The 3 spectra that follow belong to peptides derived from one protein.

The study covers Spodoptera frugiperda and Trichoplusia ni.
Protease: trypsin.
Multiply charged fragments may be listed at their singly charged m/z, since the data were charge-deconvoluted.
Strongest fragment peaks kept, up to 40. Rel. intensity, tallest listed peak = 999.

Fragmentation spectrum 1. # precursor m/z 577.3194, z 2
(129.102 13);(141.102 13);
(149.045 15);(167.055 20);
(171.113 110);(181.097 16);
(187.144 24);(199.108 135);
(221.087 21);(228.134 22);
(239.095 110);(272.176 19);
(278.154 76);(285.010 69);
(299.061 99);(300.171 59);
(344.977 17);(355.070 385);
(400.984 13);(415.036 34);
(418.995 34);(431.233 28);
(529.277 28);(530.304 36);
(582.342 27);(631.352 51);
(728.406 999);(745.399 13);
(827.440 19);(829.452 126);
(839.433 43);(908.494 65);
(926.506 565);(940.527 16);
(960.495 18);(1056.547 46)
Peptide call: AGVPTPTVQAGR (very high)
Peak labels: int. PT-CO at 171.113 | int. PT-H2O at 181.097 | int. PT at 199.108 | b3+ at 228.134 | y4+ at 431.233 | y5+ at 530.304 | y6+ at 631.352 | y7+ at 728.406 | y8+ at 829.452 | y9-H2O+ at 908.494 | y9+ at 926.506

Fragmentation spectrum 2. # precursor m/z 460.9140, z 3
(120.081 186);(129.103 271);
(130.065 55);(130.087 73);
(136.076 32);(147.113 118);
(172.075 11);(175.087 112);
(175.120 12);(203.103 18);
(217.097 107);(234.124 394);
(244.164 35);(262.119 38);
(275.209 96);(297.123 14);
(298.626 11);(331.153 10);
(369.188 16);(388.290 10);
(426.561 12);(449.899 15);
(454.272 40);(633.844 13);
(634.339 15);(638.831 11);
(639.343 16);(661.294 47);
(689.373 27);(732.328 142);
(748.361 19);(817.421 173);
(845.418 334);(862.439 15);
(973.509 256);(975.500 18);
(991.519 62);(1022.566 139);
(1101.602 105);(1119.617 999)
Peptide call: NFPDRYEAIKK (very high)
Peak labels: imm(F) at 120.081 | y1-H2O+ at 129.103 | y1-NH3+ at 130.087 | imm(Y) at 136.076 | y1+ at 147.113 | a2+ at 234.124 | b2+ at 262.119 | y2+ at 275.209 | int. PDR at 369.188 | y3+ at 388.290 | y7++ at 454.272 | y10++ at 633.844 | int. PDRYE at 661.294 | int. PDRYEA at 732.328 | y8+ at 1022.566 | y9-H2O+ at 1101.602 | y9+ at 1119.617

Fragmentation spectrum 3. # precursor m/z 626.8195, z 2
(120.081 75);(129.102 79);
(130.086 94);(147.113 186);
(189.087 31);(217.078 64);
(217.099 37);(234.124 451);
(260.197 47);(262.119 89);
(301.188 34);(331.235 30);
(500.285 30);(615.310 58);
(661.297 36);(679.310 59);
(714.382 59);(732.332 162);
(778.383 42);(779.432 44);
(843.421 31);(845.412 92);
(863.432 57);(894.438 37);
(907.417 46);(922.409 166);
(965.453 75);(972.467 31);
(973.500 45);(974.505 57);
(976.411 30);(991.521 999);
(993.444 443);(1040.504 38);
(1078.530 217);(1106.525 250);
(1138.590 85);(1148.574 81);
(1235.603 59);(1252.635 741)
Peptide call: NFPDRYEAIK (very high)
Peak labels: imm(F) at 120.081 | y1-H2O+ at 129.102 | y1-NH3+ at 130.086 | y1+ at 147.113 | a2+ at 234.124 | y2+ at 260.197 | b2+ at 262.119 | y3+ at 331.235 | int. PDRYE at 661.297 | int. PDRYEA at 732.332 | b7+ at 922.409 | a8+ at 965.453 | b8-NH3+ at 976.411 | y8+ at 991.521 | b8+ at 993.444 | a9+ at 1078.530 | b9+ at 1106.525 | y9+ at 1138.590 | parent+ at 1252.635

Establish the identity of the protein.
Piwi-like protein Siwi (LOC113497222, A0A7E5VWI4, Trichoplusia ni).

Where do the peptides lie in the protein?
AGVPTPTVQAGR (63-74), NFPDRYEAIK (606-615), NFPDRYEAIKK (606-616).

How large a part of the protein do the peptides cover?
The protein has 903 residues and they cover 23 of them (3%).